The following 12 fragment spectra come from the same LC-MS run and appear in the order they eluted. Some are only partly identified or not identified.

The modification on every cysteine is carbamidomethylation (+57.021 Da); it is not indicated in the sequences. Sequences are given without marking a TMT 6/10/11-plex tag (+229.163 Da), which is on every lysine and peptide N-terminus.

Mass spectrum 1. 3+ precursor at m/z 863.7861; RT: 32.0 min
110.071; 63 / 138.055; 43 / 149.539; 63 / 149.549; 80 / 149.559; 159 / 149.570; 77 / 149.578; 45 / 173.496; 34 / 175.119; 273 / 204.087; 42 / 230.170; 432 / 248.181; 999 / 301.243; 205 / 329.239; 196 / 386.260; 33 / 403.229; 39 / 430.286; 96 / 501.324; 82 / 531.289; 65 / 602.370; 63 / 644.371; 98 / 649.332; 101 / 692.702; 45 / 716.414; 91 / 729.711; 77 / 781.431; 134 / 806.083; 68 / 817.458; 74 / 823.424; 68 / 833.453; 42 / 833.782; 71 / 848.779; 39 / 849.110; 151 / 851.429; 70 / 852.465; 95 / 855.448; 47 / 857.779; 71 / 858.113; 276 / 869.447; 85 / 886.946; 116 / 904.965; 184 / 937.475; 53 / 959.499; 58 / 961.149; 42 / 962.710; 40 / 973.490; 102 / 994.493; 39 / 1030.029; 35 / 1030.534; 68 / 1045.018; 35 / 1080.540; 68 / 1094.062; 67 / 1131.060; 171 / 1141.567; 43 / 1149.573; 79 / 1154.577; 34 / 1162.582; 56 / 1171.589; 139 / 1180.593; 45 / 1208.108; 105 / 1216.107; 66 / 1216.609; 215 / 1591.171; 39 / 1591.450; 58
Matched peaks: -
Assignment: no peptide assigned

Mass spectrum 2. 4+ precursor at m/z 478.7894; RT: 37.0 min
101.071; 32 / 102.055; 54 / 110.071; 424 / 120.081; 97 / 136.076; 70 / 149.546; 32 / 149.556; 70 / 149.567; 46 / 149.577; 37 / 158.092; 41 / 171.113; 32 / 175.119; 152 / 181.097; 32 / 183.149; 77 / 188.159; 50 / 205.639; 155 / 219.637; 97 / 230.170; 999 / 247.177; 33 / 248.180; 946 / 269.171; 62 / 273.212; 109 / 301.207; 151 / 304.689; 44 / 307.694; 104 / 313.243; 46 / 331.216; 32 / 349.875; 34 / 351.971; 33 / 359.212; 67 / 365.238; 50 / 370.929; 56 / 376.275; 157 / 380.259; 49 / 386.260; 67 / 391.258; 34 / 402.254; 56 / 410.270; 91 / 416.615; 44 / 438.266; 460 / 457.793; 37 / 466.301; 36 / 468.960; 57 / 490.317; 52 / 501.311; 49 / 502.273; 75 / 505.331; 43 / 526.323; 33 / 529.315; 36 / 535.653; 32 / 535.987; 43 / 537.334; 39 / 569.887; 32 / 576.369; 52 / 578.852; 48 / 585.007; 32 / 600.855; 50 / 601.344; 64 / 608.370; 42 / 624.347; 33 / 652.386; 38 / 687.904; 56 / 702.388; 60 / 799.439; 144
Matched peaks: 101.071 [imm(Q)], 110.071 [imm(H)], 120.081 [imm(F)], 158.092 [y1-NH3], 175.119 [y1], 219.637 [b2++], 230.170 [tag ion], 269.171 [b3++], 273.212 [a1], 301.207 [b1], 304.689 [b4++], 410.270 [a2], 438.266 [b2], 502.273 [y4], 537.334 [b3], 576.369 [internal AFK], 578.852 [y8++], 601.344 [y5], 608.370 [b4], 652.386 [y9++], 687.904 [y10++], 702.388 [y6], 799.439 [y7]
Assignment: AHVAFKPTVAQQR with an M+1 precursor
Reliability: very high
Modified residues: only the fixed ones | Monoisotopic mass: 1910.1256 Da | Residues whose order the peaks leave open: A10-Q12

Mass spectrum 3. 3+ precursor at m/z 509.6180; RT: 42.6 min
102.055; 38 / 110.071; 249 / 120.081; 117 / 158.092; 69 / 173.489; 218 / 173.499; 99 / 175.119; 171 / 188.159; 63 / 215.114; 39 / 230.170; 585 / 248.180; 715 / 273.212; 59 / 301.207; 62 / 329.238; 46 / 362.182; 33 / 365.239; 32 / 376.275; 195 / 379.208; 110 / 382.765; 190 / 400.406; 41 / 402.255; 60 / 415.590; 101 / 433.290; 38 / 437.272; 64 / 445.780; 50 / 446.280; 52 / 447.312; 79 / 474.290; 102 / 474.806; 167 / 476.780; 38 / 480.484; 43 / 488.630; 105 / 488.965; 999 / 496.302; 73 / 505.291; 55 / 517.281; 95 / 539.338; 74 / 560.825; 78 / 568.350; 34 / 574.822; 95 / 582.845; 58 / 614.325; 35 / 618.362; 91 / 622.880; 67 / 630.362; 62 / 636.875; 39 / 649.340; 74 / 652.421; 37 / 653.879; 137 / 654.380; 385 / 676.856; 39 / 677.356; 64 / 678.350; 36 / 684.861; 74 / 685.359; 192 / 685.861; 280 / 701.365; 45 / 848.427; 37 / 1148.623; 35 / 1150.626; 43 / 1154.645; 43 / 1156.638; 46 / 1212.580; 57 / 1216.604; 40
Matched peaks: 102.055 [imm(E)], 120.081 [imm(F)], 158.092 [y1-NH3], 175.119 [y1], 215.114 [y2-NH3], 230.170 [tag ion], 273.212 [a1], 301.207 [b1], 362.182 [y3-NH3], 379.208 [y3], 402.255 [b2], 445.780 [b4++], 446.280 [b4++ isotope], 574.822 [b6++]
Assignment: ATMKEEFGR
Reliability: moderate

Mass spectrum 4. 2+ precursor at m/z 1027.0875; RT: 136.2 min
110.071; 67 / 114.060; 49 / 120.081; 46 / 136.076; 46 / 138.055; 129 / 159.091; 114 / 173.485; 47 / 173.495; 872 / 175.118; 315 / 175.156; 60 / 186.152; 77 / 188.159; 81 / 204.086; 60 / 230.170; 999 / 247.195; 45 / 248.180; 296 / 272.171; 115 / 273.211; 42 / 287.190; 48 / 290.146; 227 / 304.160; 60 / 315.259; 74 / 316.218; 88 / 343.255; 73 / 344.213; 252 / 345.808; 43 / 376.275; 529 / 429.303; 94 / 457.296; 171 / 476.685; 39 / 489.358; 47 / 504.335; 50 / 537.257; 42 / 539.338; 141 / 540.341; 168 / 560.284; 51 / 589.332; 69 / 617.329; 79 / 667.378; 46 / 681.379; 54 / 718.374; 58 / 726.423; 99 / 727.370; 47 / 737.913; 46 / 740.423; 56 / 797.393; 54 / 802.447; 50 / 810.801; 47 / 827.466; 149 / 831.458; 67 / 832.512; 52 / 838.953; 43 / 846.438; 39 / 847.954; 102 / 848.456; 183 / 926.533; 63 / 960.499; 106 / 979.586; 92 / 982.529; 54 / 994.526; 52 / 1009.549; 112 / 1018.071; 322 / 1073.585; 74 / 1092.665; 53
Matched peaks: 120.081 [imm(F)], 230.170 [tag ion], 316.218 [a1], 344.213 [b1], 376.275 [y1], 429.303 [a2], 457.296 [b2], 589.332 [a3], 617.329 [b3], 718.374 [b4], 831.458 [b5], 832.512 [y5], 838.953 [b12++], 960.499 [b6], 979.586 [y6], 1018.071 [parent-NH3++], 1073.585 [b7], 1092.665 [y7]
Assignment: NLCTLELFSVNRK with an M+1 precursor
Reliability: very high
Modified residues: only the fixed ones | Monoisotopic mass: 2051.1603 Da | Residues whose order the peaks leave open: S9-R12

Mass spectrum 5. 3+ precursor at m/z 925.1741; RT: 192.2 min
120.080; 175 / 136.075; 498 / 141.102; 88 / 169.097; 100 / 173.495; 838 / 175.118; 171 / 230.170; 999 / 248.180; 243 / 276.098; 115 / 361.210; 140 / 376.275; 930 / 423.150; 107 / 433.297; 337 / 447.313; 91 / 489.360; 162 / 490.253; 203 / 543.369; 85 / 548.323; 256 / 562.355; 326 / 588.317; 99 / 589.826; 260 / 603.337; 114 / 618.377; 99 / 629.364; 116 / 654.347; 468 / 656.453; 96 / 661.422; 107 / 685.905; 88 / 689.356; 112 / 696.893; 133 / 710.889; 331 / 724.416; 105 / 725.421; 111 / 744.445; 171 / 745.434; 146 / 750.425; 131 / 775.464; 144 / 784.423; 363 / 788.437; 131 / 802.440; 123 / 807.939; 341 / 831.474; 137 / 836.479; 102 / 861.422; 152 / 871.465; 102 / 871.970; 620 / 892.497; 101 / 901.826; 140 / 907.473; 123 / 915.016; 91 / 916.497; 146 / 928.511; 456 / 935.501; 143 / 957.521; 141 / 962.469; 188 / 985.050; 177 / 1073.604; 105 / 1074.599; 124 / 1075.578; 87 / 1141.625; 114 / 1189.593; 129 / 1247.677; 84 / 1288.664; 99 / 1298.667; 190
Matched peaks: 175.118 [y1], 230.170 [tag ion], 361.210 [b1], 490.253 [b2], 603.337 [b3], 861.422 [b5], 916.497 [b11++], 962.469 [b6], 1189.593 [b8], 1288.664 [b9]
Assignment: MELEETINVWKQRTHIMR with an M+1 precursor
Reliability: high
Modified residues: only the fixed ones | Monoisotopic mass: 2771.4981 Da | Residues whose order the peaks leave open: I7-N8, W10-K11, Q12-M17

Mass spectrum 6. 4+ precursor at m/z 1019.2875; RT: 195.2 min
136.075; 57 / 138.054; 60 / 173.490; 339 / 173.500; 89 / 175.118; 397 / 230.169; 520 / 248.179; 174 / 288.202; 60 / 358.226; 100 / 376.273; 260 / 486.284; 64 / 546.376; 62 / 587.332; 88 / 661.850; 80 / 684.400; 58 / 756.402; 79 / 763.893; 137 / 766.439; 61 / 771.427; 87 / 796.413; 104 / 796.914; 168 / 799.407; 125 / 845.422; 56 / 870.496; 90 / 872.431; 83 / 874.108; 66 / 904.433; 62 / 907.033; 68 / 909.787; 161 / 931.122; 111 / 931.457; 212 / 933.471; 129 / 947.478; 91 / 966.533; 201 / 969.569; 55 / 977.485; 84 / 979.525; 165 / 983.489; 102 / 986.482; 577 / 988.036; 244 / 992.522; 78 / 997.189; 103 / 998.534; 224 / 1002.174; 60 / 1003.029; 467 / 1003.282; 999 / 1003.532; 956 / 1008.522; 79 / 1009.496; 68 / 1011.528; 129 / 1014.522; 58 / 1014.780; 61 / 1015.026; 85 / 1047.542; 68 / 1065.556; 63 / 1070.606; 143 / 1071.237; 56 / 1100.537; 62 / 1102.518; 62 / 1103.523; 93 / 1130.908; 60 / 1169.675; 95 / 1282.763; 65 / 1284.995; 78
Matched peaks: 136.075 [imm(Y)], 175.118 [y1], 230.169 [tag ion], 358.226 [b1], 486.284 [b2], 587.332 [b3], 684.400 [y6], 771.427 [y7], 799.407 [b5], 870.496 [y8], 904.433 [b13++], 931.122 [b20+++], 931.457 [b20+++ isotope], 969.569 [y9], 1003.029 [parent-CH4SO++++], 1003.282 [parent-CH4SO++++ isotope], 1003.532 [parent-CH4SO++++ 2nd isotope], 1014.522 [parent-H2O++++], 1014.780 [parent-NH3++++], 1015.026 [parent-NH3++++ isotope], 1070.606 [y10], 1169.675 [y11], 1282.763 [y12]
Assignment: QQTPDRPSPNM(+15.99)FYIDPEKGDIVTVVSPALLDR with an M+1 precursor
Reliability: moderate
Other possibilities: QQTPDRPSPN(+0.98)M(+15.99)FYIDPEKGDIVTVVSPALLDR (very low)
Either deamidation, or the instrument picked a heavier isotope.

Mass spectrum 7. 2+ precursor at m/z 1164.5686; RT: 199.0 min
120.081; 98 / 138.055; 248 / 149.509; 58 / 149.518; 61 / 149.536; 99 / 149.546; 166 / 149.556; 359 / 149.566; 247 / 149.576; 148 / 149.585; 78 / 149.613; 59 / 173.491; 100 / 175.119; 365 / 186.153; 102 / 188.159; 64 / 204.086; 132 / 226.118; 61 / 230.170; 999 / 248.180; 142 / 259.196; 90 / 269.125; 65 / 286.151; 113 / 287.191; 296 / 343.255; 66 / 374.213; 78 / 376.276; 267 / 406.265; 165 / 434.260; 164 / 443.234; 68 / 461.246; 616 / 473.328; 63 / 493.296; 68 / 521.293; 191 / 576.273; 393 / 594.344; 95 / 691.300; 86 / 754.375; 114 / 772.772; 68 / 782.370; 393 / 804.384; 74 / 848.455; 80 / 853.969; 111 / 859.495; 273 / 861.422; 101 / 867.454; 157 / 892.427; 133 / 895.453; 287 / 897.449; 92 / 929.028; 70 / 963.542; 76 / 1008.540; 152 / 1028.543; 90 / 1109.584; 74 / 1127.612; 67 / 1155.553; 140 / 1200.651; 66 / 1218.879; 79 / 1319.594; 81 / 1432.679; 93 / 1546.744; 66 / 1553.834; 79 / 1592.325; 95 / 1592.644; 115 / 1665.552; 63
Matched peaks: 120.081 [imm(F)], 175.119 [y1], 230.170 [tag ion], 259.196 [a1], 286.151 [y2-NH3], 287.191 [b1], 374.213 [y3], 406.265 [a2], 434.260 [b2], 443.234 [y4-H2O], 461.246 [y4], 493.296 [a3], 521.293 [b3], 576.273 [y5], 691.300 [y6], 754.375 [a5], 782.370 [b5], 804.384 [y7], 867.454 [a6], 895.453 [b6], 1008.540 [b7], 1109.584 [b8], 1155.553 [parent-NH3++], 1319.594 [y11], 1432.679 [y12]
Assignment: GFSTCILTNNWLDDSAQR with an M+1 precursor
Reliability: very high
Modified residues: only the fixed ones | Monoisotopic mass: 2326.1215 Da | Residues whose order the peaks leave open: T4-C5, N9-W11, A16-Q17

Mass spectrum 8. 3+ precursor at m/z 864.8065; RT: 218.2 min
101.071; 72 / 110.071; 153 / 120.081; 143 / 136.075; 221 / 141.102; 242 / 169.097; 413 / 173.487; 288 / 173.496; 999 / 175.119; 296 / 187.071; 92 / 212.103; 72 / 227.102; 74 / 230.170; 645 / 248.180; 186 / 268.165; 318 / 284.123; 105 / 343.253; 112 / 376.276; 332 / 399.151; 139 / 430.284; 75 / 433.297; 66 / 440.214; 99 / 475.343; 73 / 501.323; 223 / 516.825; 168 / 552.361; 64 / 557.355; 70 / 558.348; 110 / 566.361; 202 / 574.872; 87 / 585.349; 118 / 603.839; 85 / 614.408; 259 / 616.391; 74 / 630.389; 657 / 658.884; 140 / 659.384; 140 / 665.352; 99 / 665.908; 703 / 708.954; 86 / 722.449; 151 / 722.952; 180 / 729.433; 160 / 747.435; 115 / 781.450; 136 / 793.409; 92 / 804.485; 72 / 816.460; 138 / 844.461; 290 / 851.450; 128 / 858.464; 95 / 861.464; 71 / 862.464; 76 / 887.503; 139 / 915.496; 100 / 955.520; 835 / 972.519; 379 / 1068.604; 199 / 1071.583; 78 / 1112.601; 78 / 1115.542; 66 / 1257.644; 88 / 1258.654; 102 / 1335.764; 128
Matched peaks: 175.119 [y1], 230.170 [tag ion], 268.165 [internal PAV], 284.123 [internal GEP], 343.253 [b1], 430.284 [b2], 440.214 [internal PNVE], 501.323 [b3], 614.408 [b4], 659.384 [y12-H2O++], 729.433 [b5], 816.460 [a6], 844.461 [b6], 858.464 [y7], 887.503 [a7], 915.496 [b7], 955.520 [y8], 972.519 [b8], 1068.604 [y9], 1071.583 [b9], 1257.644 [b11], 1258.654 [b11 isotope], 1335.764 [y12]
Assignment: ISAIN(+0.98)DAGVGEPAVIPNVEIVER
Reliability: very high
Modified residues: deamidation on N5 | Monoisotopic mass: 2591.4009 Da | Mass error: -1.3 ppm | Residues whose order the peaks leave open: G10-E11, P12-V14, N17-E22

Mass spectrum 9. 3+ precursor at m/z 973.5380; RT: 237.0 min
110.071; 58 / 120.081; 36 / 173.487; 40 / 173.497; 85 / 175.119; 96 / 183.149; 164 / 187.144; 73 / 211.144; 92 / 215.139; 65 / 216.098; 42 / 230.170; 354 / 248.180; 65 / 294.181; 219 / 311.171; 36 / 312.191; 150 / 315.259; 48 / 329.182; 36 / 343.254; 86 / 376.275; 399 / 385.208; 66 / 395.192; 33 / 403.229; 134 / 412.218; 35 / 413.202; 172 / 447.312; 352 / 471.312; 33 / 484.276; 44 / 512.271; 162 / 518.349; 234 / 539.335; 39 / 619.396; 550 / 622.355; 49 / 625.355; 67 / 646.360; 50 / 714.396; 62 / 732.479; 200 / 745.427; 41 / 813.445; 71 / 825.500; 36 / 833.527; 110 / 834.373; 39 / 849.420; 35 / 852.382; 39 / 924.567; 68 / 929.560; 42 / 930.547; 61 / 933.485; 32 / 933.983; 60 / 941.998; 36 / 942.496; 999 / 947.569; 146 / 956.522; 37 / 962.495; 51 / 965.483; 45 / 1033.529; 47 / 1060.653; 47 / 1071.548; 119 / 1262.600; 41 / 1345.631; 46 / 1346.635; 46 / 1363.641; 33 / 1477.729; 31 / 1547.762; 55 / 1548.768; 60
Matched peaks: 230.170 [tag ion], 315.259 [a1], 343.254 [b1], 376.275 [y1], 539.335 [y2], 825.500 [b6], 924.567 [b7]
Assignment: LPQGSLVPYVPNAVEQASEAVYK with an M+1 precursor
Reliability: very low
Other possibilities: QPKHVRGQNVEMSMLNAYK with an M+1 precursor (very low)
More than one peptide fits the precursor and some of the fragments.

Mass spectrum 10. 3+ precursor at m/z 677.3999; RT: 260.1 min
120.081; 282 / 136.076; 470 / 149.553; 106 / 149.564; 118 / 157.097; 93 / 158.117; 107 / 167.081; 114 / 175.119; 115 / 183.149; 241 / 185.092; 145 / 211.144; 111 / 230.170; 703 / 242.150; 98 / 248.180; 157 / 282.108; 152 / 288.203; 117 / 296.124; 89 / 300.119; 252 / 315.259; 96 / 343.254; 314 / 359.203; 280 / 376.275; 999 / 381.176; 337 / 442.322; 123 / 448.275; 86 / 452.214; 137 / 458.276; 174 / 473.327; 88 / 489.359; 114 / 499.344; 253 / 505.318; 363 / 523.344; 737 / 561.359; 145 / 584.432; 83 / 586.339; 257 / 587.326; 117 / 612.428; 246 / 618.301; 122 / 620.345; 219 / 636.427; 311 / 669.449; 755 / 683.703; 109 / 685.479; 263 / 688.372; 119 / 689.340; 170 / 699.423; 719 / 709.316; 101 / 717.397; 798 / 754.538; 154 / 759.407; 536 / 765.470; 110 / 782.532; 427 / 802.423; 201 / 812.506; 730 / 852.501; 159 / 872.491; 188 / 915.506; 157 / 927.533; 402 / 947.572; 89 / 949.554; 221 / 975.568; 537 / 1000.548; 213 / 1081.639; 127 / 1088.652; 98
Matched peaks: 120.081 [imm(F)], 230.170 [tag ion], 282.108 [internal PSD-H2O], 300.119 [internal PSD], 315.259 [a1], 343.254 [b1], 376.275 [y1], 442.322 [b2], 499.344 [b3], 523.344 [y2], 584.432 [a4], 612.428 [b4], 636.427 [y3], 669.449 [b5], 754.538 [a6], 765.470 [y4], 782.532 [b6], 852.501 [y5], 949.554 [y6], 1081.639 [b9]
Assignment: LVGIGLPSDPSELFK
Reliability: very high
Modified residues: only the fixed ones | Monoisotopic mass: 2029.1865 Da | Mass error: -4.3 ppm | Residues whose order the peaks leave open: P7-D9

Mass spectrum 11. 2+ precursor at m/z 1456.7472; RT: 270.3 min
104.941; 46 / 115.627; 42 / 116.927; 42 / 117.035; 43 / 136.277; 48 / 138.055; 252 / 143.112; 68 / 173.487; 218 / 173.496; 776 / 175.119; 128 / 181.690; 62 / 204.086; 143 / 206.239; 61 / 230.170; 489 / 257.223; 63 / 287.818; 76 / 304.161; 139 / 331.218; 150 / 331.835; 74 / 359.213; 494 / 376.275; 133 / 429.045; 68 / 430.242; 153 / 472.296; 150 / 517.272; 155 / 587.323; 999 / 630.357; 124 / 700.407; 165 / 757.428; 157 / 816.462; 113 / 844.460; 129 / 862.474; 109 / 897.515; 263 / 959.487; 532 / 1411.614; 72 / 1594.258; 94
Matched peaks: 175.119 [y1], 230.170 [tag ion], 331.218 [a1], 359.213 [b1], 430.242 [y4], 472.296 [b2], 517.272 [y5], 587.323 [b3], 630.357 [y6], 700.407 [b4], 757.428 [b5], 816.462 [a6], 844.460 [b6], 897.515 [y9], 959.487 [b7]
Assignment: ELDLGSN(+0.98)GLGDAGIAELCPGLLSPASR
Reliability: high
Modified residues: deamidation on N7 | Monoisotopic mass: 2911.4800 Da | Mass error: -0.1 ppm | Residues whose order the peaks leave open: G8-C18, P19-L21, P24-S26

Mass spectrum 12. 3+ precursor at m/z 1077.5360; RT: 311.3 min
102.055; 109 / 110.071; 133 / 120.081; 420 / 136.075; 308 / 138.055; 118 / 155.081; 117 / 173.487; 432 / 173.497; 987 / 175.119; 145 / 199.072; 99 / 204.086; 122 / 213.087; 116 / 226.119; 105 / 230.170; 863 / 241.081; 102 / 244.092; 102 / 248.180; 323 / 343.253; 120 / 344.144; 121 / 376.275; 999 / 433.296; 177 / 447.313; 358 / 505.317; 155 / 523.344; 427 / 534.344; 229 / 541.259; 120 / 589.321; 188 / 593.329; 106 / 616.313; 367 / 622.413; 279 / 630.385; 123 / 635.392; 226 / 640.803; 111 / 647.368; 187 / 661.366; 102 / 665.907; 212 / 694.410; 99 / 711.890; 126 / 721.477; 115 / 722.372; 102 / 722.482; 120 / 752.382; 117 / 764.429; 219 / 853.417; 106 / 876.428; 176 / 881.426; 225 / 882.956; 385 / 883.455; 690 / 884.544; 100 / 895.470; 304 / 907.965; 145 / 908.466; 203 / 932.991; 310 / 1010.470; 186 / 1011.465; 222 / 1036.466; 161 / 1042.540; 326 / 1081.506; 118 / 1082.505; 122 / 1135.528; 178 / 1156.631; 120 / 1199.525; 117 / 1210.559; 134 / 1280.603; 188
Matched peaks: 102.055 [imm(E)], 120.081 [imm(F)], 136.075 [imm(Y)], 230.170 [tag ion], 376.275 [y1], 447.313 [y2], 534.344 [y3], 589.321 [b3], 635.392 [y4], 752.382 [b4], 764.429 [y5], 881.426 [b5], 895.470 [y6], 1010.470 [b6], 1011.465 [b6 isotope], 1042.540 [y7], 1081.506 [b7], 1082.505 [b7 isotope], 1280.603 [b9]
Assignment: MVEYEEAQAYADDNTLLFMETSAK with an M+3 precursor
Reliability: moderate
Other possibilities: MVEYEEAQAYADDN(+0.98)TLLFMETSAK with an M+2 precursor (very low)
Either deamidation, or the instrument picked a heavier isotope.
Species: Sus scrofa

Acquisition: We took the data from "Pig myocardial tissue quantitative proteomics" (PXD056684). Sampled organism(s): Sus scrofa domesticus. Recorded for this sample: strain: Large White; material: myocardial tissue. The peptides result from digestion with trypsin. The peptide ions were fragmented by HCD; the mass spectrometer was Orbitrap Fusion.